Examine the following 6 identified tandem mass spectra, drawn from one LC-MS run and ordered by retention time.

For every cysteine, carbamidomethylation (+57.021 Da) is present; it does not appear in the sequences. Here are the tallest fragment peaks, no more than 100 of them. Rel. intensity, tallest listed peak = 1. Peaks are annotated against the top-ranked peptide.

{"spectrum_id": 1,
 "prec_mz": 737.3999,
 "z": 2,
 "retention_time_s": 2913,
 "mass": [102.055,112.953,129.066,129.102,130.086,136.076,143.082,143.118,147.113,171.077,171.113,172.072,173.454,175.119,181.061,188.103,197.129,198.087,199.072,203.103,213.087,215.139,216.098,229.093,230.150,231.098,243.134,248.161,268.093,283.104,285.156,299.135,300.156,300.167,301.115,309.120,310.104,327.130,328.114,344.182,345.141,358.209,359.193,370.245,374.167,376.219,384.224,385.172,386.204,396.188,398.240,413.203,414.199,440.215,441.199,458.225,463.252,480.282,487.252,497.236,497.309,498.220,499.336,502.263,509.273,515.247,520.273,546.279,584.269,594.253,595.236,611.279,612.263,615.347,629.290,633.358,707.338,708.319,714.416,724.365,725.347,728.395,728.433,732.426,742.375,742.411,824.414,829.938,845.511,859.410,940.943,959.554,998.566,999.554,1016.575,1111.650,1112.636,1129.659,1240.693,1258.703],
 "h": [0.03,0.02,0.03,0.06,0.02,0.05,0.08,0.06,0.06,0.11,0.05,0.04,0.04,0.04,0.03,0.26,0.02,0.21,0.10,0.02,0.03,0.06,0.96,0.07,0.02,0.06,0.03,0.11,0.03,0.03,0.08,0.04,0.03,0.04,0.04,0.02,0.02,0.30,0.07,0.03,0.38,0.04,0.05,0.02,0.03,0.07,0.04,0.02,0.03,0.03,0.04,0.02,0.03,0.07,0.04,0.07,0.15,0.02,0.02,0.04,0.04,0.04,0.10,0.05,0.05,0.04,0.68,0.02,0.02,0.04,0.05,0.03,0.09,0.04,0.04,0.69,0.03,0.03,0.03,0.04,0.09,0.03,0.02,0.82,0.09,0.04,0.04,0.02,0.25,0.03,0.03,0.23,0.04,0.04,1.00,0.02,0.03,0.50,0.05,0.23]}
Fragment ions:
| m/z | ion |
|---|---|
| 147.11 | y(1) +K |
| 248.16 | y(2) +T |
| 376.22 | y(3) +Q |
| 463.25 | y(4) +S |
| 520.27 | y(5) +G |
| 633.36 | y(6) +L |
| 732.43 | y(7) +V |
| 845.51 | y(8) +I |
| 959.55 | y(9) +N |
| 480.28 | y(9)++ |
| 1016.58 | y(10) +G |
| 1129.66 | y(11) +L |
| 1258.70 | y(12) +E |
| 216.10 | b(2) +NT |
| 345.14 | b(3) +E |
| 458.23 | b(4) +L |
| 515.25 | b(5) +G |
| 629.29 | b(6) +N |
| 742.38 | b(7) +I |
| 129.10 | y(1)-H2O |
| 130.09 | y(1)-NH3 |
| 230.15 | y(2)-H2O |
| 358.21 | y(3)-H2O |
| 359.19 | y(3)-NH3 |
| 502.26 | y(5)-H2O |
| 615.35 | y(6)-H2O |
| 714.42 | y(7)-H2O |
| 998.57 | y(10)-H2O |
| 999.55 | y(10)-NH3 |
| 1111.65 | y(11)-H2O |
| 1112.64 | y(11)-NH3 |
| 1240.69 | y(12)-H2O |
| 198.09 | b(2)-H2O |
| 199.07 | b(2)-NH3 |
| 327.13 | b(3)-H2O |
| 328.11 | b(3)-NH3 |
| 440.22 | b(4)-H2O |
| 441.20 | b(4)-NH3 |
| 497.24 | b(5)-H2O |
| 498.22 | b(5)-NH3 |
| 611.28 | b(6)-H2O |
| 612.26 | b(6)-NH3 |
| 724.37 | b(7)-H2O |
| 725.35 | b(7)-NH3 |
| 824.41 | b(8)-NH3 |
| 188.10 | a(2) |
| 487.25 | a(5) |
| 728.40 | p-H2O++ |
| 143.12 | int LG-CO |
| 171.11 | int LG |
| 172.07 | int GN |
| 203.10 | int TE-CO |
| 213.09 | int TE-H2O |
| 215.14 | int EL-CO |
| 231.10 | int TE |
| 243.13 | int EL |
| 285.16 | int LGN |
| 300.16 | int ELG |
| 344.18 | int TEL |
| 374.17 | int GSQT |
| 384.22 | int GNIV |
| 386.20 | int LGSQ |
| 398.24 | int LGNI |
| 414.20 | int ELGN |
| 102.06 | immonium E |
Putative peptide: NTELGNIVLGSQTK, 0.99
Mods: none | Residues whose order the peaks leave open: N1-T2

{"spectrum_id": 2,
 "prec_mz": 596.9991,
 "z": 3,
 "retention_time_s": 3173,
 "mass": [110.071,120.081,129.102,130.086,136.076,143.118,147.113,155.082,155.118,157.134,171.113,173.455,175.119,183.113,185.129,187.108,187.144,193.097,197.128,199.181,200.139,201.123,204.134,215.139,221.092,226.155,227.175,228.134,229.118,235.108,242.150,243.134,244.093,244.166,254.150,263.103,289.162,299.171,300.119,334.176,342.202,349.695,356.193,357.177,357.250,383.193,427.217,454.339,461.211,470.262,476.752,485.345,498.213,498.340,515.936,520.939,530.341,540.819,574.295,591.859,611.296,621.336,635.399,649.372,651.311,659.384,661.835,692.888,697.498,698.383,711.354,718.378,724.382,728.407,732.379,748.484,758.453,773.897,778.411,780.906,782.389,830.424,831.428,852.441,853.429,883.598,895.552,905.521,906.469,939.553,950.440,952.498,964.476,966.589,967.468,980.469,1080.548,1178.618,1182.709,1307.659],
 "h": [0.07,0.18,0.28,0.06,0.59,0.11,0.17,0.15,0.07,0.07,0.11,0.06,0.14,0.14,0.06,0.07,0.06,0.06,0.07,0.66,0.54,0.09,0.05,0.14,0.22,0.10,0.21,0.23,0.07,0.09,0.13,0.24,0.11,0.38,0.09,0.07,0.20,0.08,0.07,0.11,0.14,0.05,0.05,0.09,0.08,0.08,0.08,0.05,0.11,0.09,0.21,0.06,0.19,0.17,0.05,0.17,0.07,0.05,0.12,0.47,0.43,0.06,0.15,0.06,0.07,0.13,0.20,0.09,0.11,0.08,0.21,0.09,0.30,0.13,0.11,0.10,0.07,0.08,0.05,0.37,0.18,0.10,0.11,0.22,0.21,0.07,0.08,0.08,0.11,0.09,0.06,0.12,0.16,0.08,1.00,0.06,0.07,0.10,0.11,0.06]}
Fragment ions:
| m/z | ion |
|---|---|
| 147.11 | y(1) +K |
| 244.17 | y(2) +P |
| 357.25 | y(3) +I |
| 485.35 | y(4) +K |
| 697.50 | y(6) +VI |
| 883.60 | y(8) +SV |
| 1182.71 | y(11) +PSD |
| 591.86 | y(11)++ |
| 649.37 | y(12)++ +D |
| 692.89 | y(13)++ +S |
| 728.41 | y(14)++ +A |
| 221.09 | b(2) +YG |
| 334.18 | b(3) +I |
| 129.10 | y(1)-H2O |
| 130.09 | y(1)-NH3 |
| 226.16 | y(2)-H2O |
| 193.10 | a(2) |
| 136.08 | immonium Y |
Putative peptide: YGIASDPSDSVVIKIPK, 0.99
Mods: none | Residues whose order the peaks leave open: Y1-G2, P7-D9, S10-V11, V12-I13

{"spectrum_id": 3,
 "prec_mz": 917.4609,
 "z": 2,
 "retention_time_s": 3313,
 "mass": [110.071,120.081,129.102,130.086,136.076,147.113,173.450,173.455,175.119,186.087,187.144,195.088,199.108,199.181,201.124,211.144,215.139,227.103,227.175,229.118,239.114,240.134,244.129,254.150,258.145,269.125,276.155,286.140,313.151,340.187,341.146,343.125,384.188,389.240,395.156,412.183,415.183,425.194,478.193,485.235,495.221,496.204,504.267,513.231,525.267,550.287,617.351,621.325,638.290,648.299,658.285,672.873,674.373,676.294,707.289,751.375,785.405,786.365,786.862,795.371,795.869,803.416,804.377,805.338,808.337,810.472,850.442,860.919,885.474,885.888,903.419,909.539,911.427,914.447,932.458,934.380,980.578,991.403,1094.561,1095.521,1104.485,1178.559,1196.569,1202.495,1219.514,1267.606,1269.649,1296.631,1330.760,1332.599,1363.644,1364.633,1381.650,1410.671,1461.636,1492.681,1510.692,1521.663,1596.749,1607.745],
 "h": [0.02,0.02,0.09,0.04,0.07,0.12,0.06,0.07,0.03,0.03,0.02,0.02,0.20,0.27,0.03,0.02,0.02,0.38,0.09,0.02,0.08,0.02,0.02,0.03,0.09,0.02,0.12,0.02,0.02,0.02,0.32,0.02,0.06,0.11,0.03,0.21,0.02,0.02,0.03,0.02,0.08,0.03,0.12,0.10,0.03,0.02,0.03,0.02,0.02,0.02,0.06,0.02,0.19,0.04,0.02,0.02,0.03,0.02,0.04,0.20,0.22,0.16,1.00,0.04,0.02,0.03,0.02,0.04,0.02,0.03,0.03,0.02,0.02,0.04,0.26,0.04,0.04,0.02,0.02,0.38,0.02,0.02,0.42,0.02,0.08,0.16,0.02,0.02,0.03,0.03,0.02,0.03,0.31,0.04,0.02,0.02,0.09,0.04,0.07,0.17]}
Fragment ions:
| m/z | ion |
|---|---|
| 147.11 | y(1) +K |
| 276.16 | y(2) +E |
| 389.24 | y(3) +I |
| 504.27 | y(4) +D |
| 617.35 | y(5) +L |
| 674.37 | y(6) +G |
| 803.42 | y(7) +E |
| 932.46 | y(8) +E |
| 1095.52 | y(9) +Y |
| 1196.57 | y(10) +T |
| 1267.61 | y(11) +A |
| 1381.65 | y(12) +N |
| 1510.69 | y(13) +E |
| 1607.75 | y(14) +P |
| 804.38 | y(14)++ |
| 860.92 | y(15)++ +L |
| 227.18 | b(2) +LL |
| 129.10 | y(1)-H2O |
| 130.09 | y(1)-NH3 |
| 258.15 | y(2)-H2O |
| 785.41 | y(7)-H2O |
| 914.45 | y(8)-H2O |
| 1178.56 | y(10)-H2O |
| 1363.64 | y(12)-H2O |
| 1364.63 | y(12)-NH3 |
| 1492.68 | y(13)-H2O |
| 795.37 | y(14)-H2O++ |
| 795.87 | y(14)-NH3++ |
| 550.29 | b(5)-NH3 |
| 621.33 | b(6)-NH3 |
| 199.18 | a(2) |
| 186.09 | int NA |
| 199.11 | int PE-CO |
| 201.12 | int LD-CO |
| 211.14 | int LP |
| 227.10 | int PE |
| 229.12 | int LD |
| 286.14 | int GLD |
| 340.19 | int LPE |
| 341.15 | int PEN |
| 412.18 | int PENA |
| 415.18 | int EGLD |
| 513.23 | int PENAT |
| 676.29 | int PENATY |
| 136.08 | immonium Y |
Putative peptide: LLPENATYEEGLDIEK, 0.99
Mods: none | Residues whose order the peaks leave open: none

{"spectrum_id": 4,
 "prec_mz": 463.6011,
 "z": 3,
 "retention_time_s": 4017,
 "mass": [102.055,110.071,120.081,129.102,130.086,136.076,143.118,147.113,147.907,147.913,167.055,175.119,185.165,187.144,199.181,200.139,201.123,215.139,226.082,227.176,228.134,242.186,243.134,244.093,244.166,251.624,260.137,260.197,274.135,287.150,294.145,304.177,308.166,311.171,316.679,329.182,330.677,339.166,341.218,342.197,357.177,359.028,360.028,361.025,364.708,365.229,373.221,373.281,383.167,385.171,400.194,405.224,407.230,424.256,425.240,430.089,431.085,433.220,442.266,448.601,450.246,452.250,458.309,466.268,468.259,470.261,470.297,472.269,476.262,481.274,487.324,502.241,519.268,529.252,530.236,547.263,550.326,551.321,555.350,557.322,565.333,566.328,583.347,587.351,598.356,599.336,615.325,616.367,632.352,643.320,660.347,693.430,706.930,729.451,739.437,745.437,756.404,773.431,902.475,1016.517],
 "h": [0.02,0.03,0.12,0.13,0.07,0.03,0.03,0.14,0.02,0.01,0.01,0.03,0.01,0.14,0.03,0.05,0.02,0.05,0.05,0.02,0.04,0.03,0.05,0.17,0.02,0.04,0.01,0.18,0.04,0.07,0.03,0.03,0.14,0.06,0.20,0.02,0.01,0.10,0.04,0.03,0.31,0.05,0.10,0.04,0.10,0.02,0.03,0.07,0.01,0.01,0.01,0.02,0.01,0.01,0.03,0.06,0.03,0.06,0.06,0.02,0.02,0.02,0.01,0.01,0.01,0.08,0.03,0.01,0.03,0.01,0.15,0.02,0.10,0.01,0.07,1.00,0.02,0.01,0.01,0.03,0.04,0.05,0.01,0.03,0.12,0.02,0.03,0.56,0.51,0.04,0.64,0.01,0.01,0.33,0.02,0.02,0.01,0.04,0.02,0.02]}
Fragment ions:
| m/z | ion |
|---|---|
| 147.11 | y(1) +K |
| 260.20 | y(2) +L |
| 373.28 | y(3) +L |
| 187.14 | y(3)++ |
| 487.32 | y(4) +N |
| 244.17 | y(4)++ |
| 616.37 | y(5) +E |
| 729.45 | y(6) +L |
| 365.23 | y(6)++ |
| 304.18 | b(2) +FR |
| 433.22 | b(3) +E |
| 547.26 | b(4) +N |
| 274.14 | b(4)++ |
| 660.35 | b(5) +I |
| 330.68 | b(5)++ |
| 773.43 | b(6) +L |
| 902.48 | b(7) +E |
| 1016.52 | b(8) +N |
| 129.10 | y(1)-H2O |
| 130.09 | y(1)-NH3 |
| 242.19 | y(2)-H2O |
| 470.30 | y(4)-NH3 |
| 598.36 | y(5)-H2O |
| 599.34 | y(5)-NH3 |
| 287.15 | b(2)-NH3 |
| 529.25 | b(4)-H2O |
| 530.24 | b(4)-NH3 |
| 643.32 | b(5)-NH3 |
| 756.40 | b(6)-NH3 |
| 405.22 | a(3) |
| 519.27 | a(4) |
| 632.35 | a(5) |
| 745.44 | a(6) |
| 199.18 | int IL-CO |
| 200.14 | int NI-CO |
| 215.14 | int LE-CO |
| 226.08 | int EN-H2O |
| 227.18 | int IL |
| 228.13 | int NI |
| 243.13 | int LE |
| 244.09 | int EN |
| 339.17 | int ENI-H2O |
| 341.22 | int NIL |
| 357.18 | int ENI |
| 400.19 | int REN |
| 470.26 | int ENIL |
| 102.06 | immonium E |
| 120.08 | immonium F |
Putative peptide: FRENILENLLK, 0.99
Mods: none | Residues whose order the peaks leave open: F1-R2

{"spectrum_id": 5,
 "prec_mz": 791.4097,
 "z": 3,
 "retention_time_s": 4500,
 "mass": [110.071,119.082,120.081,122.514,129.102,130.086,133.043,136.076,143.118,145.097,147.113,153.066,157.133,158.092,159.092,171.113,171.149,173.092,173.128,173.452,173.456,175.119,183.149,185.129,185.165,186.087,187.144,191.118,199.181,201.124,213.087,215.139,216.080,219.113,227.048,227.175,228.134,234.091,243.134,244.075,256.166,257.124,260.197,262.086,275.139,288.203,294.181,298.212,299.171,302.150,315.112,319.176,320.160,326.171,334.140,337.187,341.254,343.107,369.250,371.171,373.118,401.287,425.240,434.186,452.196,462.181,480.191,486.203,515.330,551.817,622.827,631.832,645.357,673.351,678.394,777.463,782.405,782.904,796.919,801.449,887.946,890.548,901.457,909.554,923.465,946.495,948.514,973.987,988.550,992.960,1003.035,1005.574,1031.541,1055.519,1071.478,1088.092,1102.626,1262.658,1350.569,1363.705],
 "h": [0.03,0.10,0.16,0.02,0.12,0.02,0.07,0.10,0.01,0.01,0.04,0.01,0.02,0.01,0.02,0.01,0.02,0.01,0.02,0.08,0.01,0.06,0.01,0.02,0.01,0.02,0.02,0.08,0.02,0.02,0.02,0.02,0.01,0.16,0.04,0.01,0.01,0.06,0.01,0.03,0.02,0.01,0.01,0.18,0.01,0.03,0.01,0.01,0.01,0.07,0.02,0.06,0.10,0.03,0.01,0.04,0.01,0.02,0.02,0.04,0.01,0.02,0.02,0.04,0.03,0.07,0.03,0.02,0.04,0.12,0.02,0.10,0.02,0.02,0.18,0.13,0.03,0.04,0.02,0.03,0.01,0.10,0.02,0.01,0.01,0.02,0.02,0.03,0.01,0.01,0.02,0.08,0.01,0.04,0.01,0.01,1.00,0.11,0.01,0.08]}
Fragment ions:
| m/z | ion |
|---|---|
| 147.11 | y(1) +K |
| 909.55 | y(8) |
| 1003.04 | y(17)++ |
| 1031.54 | y(18)++ +G |
| 1350.57 | b(11) |
| 992.96 | b(17)++ |
| 129.10 | y(1)-H2O |
| 130.09 | y(1)-NH3 |
| 110.07 | immonium H |
| 120.08 | immonium F |
| 136.08 | immonium Y |
Putative peptide: YFGEHVMEEEVIAHIEAIKK, 0.90
Mods: none | Residues whose order the peaks leave open: Y1-F2, E4-V11, A13-A17, I18-K19

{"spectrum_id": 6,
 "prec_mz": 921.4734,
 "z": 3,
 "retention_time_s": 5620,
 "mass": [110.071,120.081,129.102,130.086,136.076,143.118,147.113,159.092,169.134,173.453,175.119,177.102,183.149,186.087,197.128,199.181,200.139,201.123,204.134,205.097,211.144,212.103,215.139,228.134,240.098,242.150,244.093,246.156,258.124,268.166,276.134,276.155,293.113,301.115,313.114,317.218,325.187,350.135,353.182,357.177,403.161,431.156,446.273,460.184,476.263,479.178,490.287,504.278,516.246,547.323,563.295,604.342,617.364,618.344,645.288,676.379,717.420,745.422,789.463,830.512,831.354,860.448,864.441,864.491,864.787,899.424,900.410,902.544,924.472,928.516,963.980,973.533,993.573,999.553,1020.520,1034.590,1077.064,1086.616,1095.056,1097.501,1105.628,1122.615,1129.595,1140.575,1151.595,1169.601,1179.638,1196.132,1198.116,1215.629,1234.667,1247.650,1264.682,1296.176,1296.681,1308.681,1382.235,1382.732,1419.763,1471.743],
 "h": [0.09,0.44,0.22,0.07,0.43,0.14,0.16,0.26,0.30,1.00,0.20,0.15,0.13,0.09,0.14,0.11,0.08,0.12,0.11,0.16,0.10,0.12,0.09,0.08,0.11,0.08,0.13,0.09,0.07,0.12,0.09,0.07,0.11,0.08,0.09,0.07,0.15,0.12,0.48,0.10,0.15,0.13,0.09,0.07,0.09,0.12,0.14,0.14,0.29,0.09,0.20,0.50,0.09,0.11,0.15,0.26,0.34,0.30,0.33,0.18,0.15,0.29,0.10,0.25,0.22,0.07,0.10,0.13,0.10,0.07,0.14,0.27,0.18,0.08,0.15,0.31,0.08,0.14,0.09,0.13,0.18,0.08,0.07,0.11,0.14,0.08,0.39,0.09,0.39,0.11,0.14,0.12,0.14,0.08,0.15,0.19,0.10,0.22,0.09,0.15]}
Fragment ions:
| m/z | ion |
|---|---|
| 147.11 | y(1) +K |
| 276.16 | y(2) +E |
| 490.29 | y(4) +TI |
| 618.34 | y(5) +Q |
| 717.42 | y(6) +V |
| 1034.59 | y(9) +GLF |
| 1105.63 | y(10) +A |
| 1234.67 | y(11) +E |
| 205.10 | b(2) +GF |
| 276.13 | b(3) +A |
| 129.10 | y(1)-H2O |
| 130.09 | y(1)-NH3 |
| 258.12 | b(3)-H2O |
| 177.10 | a(2) |
| 110.07 | immonium H |
| 120.08 | immonium F |
| 159.09 | immonium W |
Putative peptide: GFAWLDTGTHESLLEAGLFVQTIEK, 0.90
Mods: none | Residues whose order the peaks leave open: G1-F2, W4-L14, G17-F19, T22-I23

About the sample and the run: Species in the dataset: Sulfurospirillum multivorans and Sulfurospirillum cavolei NBRC 109482. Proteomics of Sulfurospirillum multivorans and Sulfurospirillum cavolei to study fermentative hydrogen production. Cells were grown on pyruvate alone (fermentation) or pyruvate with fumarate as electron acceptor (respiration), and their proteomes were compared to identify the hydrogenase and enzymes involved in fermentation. Conditions of this sample: material: cells; extract: crude extract, short SDS gel cleanup. Enzymatic digestion was performed using trypsin. The peptide ions were fragmented by HCD; the mass spectrometer was Orbitrap Fusion.